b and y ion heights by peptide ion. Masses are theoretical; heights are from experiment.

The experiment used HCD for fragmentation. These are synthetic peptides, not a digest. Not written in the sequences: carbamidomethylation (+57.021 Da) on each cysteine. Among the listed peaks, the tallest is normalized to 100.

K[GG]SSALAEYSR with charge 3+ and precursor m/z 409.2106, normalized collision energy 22
175.119	10	y1
213.111	6	y3++
244.627	2	b4++
262.151	22	y2
277.632	3	y4++
301.169	3	b5++
313.151	14	y5++
330.177	3	b2
336.687	4	b6++
369.693	5	y6++
401.209	2	b7++
417.209	5	b3
425.214	98	y3
488.246	91	b4
554.257	100	y4
601.330	87	b5
625.294	96	y5
672.367	34	b6
738.378	8	y6
801.410	7	b7
809.415	1	y7

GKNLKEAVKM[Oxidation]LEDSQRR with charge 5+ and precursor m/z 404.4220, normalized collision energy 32
175.119	32	y1
186.124	40	b2
230.143	3	y3++
271.176	2	b5++
273.659	99	y4++
300.167	25	b3
331.172	34	y5++
331.220	2	y2
335.698	8	b6++
371.216	8	b7++
372.546	8	b10+++
393.536	14	y9+++
395.694	64	y6++
410.241	5	b11+++
413.251	17	b4
420.751	3	b8++
426.559	7	y10+++
450.238	16	y11+++
452.236	100	y7++
484.798	3	b9++
493.252	9	y12+++
525.753	31	y8++
535.951	6	y13+++
541.346	6	b5
546.311	6	y4
563.294	1	b15+++
589.801	14	y9++
639.335	5	y10++
661.338	1	y5
670.388	2	b6
674.854	3	y11++
739.375	2	y12++
741.425	6	b7
840.494	6	b8

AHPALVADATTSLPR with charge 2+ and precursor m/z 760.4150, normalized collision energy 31
175.119	2	y1
209.103	100	b2
272.172	6	y2
306.156	3	b3
377.193	8	b4
385.256	2	y3
472.288	2	y4
490.277	8	b5
573.336	3	y5
589.346	5	b6
656.367	22	y13++
660.383	2	b7
674.383	4	y6
724.896	4	y14++
745.420	14	y7
775.410	1	b8
860.447	15	y8
931.484	33	y9
1030.553	23	y10
1143.637	14	y11
1214.674	10	y12
1311.727	98	y13